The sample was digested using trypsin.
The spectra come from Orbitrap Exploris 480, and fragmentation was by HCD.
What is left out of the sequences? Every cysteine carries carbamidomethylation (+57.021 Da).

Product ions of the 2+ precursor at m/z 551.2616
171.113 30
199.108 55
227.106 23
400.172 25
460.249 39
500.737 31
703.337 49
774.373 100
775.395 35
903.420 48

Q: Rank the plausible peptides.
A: TPEAGADEVGR (high, 99%)

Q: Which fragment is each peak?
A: 460.249 [y4]; 703.337 [y7 +GAD]; 774.373 [y8 +A]; 903.420 [y9 +E]; 500.737 [y10²⁺ +P]; 199.108 [b2 +TP]; 171.113 [a2]

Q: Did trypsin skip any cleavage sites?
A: It has none.